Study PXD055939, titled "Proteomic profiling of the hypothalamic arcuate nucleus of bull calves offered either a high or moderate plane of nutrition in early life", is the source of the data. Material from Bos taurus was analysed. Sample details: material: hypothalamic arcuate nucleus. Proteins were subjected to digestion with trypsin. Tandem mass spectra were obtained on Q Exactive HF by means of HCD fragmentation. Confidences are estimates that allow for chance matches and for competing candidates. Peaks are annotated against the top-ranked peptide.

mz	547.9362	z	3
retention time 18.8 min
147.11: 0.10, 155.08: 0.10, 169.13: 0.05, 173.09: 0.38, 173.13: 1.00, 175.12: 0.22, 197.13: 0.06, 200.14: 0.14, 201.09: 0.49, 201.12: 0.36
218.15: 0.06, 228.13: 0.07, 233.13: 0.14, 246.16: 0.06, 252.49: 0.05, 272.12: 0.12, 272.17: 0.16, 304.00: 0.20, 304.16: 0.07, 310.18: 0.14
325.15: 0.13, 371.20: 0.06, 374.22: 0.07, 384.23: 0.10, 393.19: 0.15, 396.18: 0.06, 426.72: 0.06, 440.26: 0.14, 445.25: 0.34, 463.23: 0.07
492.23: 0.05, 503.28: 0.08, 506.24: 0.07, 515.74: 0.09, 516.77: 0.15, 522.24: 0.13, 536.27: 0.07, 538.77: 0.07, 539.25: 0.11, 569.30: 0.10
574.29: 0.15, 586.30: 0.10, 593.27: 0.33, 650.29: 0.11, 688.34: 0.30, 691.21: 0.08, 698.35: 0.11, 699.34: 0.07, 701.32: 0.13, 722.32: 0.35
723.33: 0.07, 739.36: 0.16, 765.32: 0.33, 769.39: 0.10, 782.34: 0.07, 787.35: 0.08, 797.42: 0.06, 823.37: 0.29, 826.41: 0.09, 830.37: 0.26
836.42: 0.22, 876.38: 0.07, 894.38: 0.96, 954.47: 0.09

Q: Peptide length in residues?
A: Its length is 14 residues.

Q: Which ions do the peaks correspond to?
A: 445.25: y4; 688.34: y6; 175.12: y1; 574.29: y5; 200.14: a2; 384.23: b3; 954.47: b8; 826.41: b7; 374.22: y3; 228.13: b2; 246.16: y2

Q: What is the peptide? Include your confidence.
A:
1. NLRPEESQNEAQAR (0.99)

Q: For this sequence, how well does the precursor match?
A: Calc. m/z 547.9362, error +0.1 ppm.

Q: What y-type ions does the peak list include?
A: y1, y2, y3, y4, y5 and y6.

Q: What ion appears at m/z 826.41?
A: For m/z 826.41, the assignment is b7: the first 7 residues (NLRPEES), charge 1+.